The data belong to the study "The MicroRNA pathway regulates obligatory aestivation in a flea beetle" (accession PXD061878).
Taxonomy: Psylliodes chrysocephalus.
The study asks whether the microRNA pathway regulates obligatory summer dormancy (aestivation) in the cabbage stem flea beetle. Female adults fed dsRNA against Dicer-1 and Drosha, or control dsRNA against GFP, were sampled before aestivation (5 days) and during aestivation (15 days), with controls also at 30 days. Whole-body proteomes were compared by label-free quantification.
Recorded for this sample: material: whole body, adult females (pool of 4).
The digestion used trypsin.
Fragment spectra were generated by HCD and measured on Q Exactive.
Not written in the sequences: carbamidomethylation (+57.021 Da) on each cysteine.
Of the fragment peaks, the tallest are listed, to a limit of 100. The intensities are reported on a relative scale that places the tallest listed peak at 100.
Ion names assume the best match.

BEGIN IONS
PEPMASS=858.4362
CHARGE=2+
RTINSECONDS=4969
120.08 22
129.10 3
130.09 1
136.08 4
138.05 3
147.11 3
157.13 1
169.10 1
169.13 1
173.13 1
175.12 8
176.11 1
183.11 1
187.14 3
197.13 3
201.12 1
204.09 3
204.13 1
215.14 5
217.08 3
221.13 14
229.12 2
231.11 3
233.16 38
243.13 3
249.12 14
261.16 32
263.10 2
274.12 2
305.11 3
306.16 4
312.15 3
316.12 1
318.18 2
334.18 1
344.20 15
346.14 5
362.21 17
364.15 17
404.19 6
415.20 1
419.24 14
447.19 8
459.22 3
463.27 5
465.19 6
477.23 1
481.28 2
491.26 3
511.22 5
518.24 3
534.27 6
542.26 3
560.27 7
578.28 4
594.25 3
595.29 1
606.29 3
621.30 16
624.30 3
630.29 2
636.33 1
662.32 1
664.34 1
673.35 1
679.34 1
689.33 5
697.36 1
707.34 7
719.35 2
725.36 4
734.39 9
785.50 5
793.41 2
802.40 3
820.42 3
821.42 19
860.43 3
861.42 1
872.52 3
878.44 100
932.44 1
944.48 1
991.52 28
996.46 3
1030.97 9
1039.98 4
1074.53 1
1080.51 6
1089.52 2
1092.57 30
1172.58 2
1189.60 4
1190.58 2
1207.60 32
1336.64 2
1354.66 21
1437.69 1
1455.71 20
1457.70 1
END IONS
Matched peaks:
  120.08 immonium F
  173.13 int. SI-CO
  175.12 y1
  183.11 int. SI-H2O
  187.14 int. TI-CO
  197.13 int. TI-H2O
  201.12 int. SI
  215.14 int. TI
  217.08 int. DT
  221.13 int. FT-CO
  229.12 int. DL
  231.11 int. FT-H2O
  233.16 a2
  249.12 int. FT
  261.16 b2
  263.10 int. FD
  306.16 y2
  344.20 b3-H2O
  346.14 int. TFD-H2O
  362.21 b3
  364.15 int. TFD
  419.24 y3
  465.19 int. TFDT
  477.23 int. FDTI
  491.26 b4-H2O
  511.22 int. FTFD
  534.27 y4
  606.29 b5-H2O
  621.30 y5
  624.30 b5
  697.36 a6
  707.34 b6-H2O
  719.35 y13-H2O(2+)
  725.36 b6
  734.39 y6
  820.42 b7-H2O
  821.42 y7
  860.43 y8-H2O
  861.42 y8-NH3
  878.44 y8
  991.52 y9
  1092.57 y10
  1189.60 y11-H2O
  1207.60 y11
  1354.66 y12
  1437.69 y13-H2O
  1455.71 y13
ID: LFTFDTIGSISDLMR, firm, 99%
Modified residues: none | Formula: C77H122N18O24S | Calculated monoisotopic mass: 1714.8600 Da | Precursor error: -1.3 ppm | Share of listed intensity explained: 79% | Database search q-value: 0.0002 | Protein's organism: Psylliodes chrysocephalus | Neutral mass: 1714.858 Da | Residues the ladder does not order: L1-F2